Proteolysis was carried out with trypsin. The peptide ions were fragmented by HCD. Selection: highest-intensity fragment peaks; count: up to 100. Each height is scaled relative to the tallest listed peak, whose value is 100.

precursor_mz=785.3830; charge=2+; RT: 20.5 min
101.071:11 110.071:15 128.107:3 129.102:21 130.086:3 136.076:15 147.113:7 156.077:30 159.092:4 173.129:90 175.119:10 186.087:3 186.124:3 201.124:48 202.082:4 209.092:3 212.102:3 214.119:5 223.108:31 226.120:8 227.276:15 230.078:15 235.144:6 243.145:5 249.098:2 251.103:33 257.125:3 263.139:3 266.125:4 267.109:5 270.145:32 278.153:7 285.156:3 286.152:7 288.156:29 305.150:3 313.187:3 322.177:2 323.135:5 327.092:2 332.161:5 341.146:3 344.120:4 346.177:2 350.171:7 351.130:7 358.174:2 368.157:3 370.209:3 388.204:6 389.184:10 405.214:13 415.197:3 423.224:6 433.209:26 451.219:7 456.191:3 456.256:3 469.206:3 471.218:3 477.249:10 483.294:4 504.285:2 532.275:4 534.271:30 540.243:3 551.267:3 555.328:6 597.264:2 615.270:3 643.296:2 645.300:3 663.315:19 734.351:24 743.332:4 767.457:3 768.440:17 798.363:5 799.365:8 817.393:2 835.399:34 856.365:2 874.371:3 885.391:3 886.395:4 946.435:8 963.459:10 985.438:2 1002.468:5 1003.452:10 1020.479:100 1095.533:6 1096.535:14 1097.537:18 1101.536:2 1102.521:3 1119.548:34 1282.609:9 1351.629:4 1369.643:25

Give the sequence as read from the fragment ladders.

Precursor neutral mass is 1568.751 Da (m/z 785.3830, charge state 2+).

y ions: C-terminus first, starting mass water plus a proton (19.018):
y1 147.113: +128.095 = K
y2 278.153: +131.040 = M
y4 477.249: +199.096 = possibly A + Q (order not shown)
y5 534.271: +57.022 = G
y6 663.315: +129.044 = E
y7 734.351: +71.036 = A
y8 835.399: +101.048 = T
y9 963.459: +128.060 = Q
y10 1020.479: +57.020 = G
y11 1119.548: +99.069 = V
y12 1282.609: +163.061 = Y
y13 1369.643: +87.034 = S
MH+ minus the last y ion: 200.12 = possibly L/I + S, or T + V (order not shown)

In the b series, reading runs from the N-terminus and begins at a proton (1.007):
b2 201.124: +200.117 = possibly L/I + S, or T + V (order not shown)
b3 288.156: +87.032 = S
b4 451.219: +163.063 = Y

That gives <200.117>SYVGQTAEG<199.096>MK; these steps do not settle the rest.

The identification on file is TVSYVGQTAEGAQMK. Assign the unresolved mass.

TV accounts for the 200.117 gap (calc. 200.116).
AQ accounts for the 199.096 gap (calc. 199.096).
Peptide mass: 1568.750 Da (calculated).

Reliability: high, 99%
Marked peaks: 1020.479 y10 | 173.129 a2 | 201.124 b2 | 1119.548 y11 | 835.399 y8 | 251.103 SY internal | 270.145 b3-18 | 223.108 SY-28 internal | 534.271 y5 | 288.156 b3 | 433.209 b4-18 | 1369.643 y13 | 734.351 y7 | 129.102 y1-18 | 663.315 y6 | 136.076 imm Y | 101.071 imm Q | 963.459 y9 | 389.184 y3-17 | 1003.452 y10-17 | 477.249 y4 | 1282.609 y12 | 946.435 y9-17 | 147.113 y1 | 278.153 y2 | 350.171 VSY internal | 451.219 b4 | 388.204 y3-18 | 235.144 YV-28 internal | 423.224 a4 | 332.161 VSY-18 internal | 1002.468 y10-18 | 532.275 b5-18 | 1351.629 y13-18 | 285.156 VGQ internal | 645.300 y6-18 | 263.139 YV internal | 1102.521 y11-17 | 186.087 GQ internal | 257.125 GAQ internal | 130.086 y1-17 | 551.267 y11-18(2+) | 358.174 GQTA internal | 817.393 y8-18 | 1101.536 y11-18